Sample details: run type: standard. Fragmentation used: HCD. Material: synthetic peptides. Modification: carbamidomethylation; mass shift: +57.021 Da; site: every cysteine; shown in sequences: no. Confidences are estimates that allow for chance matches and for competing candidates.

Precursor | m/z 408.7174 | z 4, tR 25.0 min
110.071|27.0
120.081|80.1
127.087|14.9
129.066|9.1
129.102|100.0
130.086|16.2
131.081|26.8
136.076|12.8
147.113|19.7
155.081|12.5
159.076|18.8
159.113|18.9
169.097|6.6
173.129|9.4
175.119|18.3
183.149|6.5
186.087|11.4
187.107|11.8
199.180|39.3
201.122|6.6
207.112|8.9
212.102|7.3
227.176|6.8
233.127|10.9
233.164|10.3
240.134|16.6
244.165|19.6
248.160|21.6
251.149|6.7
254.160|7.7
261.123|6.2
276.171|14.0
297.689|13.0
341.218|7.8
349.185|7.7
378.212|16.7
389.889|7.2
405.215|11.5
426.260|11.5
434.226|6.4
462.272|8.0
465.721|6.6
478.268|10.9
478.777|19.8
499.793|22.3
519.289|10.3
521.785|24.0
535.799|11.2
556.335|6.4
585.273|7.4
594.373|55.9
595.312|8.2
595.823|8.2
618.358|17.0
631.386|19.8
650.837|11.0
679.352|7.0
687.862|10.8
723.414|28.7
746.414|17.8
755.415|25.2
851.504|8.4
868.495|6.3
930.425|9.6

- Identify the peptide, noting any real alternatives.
  * VSAGQFSSLHVRDTK | confident, 99%

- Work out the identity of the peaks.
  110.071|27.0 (H immonium)
120.081|80.1 (F immonium)
127.087|14.9 (n/a)
129.066|9.1 (n/a)
129.102|100.0 (y1-H2O)
130.086|16.2 (y1-NH3)
131.081|26.8 (n/a)
136.076|12.8 (n/a)
147.113|19.7 (y1)
155.081|12.5 (n/a)
159.076|18.8 (n/a)
159.113|18.9 (a2)
169.097|6.6 (b2-H2O)
173.129|9.4 (n/a)
175.119|18.3 (n/a)
183.149|6.5 (n/a)
186.087|11.4 (n/a)
187.107|11.8 (b2)
199.180|39.3 (n/a)
201.122|6.6 (n/a)
207.112|8.9 (n/a)
212.102|7.3 (n/a)
227.176|6.8 (n/a)
233.127|10.9 (n/a)
233.164|10.3 (n/a)
240.134|16.6 (b3-H2O)
244.165|19.6 (n/a)
248.160|21.6 (y2)
251.149|6.7 (n/a)
254.160|7.7 (n/a)
261.123|6.2 (n/a)
276.171|14.0 (n/a)
297.689|13.0 (n/a)
341.218|7.8 (n/a)
349.185|7.7 (n/a)
378.212|16.7 (y6++)
389.889|7.2 (n/a)
405.215|11.5 (n/a)
426.260|11.5 (n/a)
434.226|6.4 (n/a)
462.272|8.0 (n/a)
465.721|6.6 (n/a)
478.268|10.9 (y8++)
478.777|19.8 (n/a)
499.793|22.3 (n/a)
519.289|10.3 (y4)
521.785|24.0 (y9++)
535.799|11.2 (n/a)
556.335|6.4 (n/a)
585.273|7.4 (n/a)
594.373|55.9 (n/a)
595.312|8.2 (y10++)
595.823|8.2 (n/a)
618.358|17.0 (y5)
631.386|19.8 (n/a)
650.837|11.0 (y11-NH3++)
679.352|7.0 (y12-NH3++)
687.862|10.8 (y12++)
723.414|28.7 (n/a)
746.414|17.8 (n/a)
755.415|25.2 (y6)
851.504|8.4 (n/a)
868.495|6.3 (y7)
930.425|9.6 (n/a)

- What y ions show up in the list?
  y1, y2, y4, y5, y6, y7, y8, y9, y10 and y12.

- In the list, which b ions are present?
  b2.

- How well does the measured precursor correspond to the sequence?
  Using the theoretical m/z of 408.7180, one obtains an error of -1.4 ppm.

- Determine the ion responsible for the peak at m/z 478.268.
  It is y8++ at m/z 478.268: the last 8 residues (SLHVRDTK), charge 2+.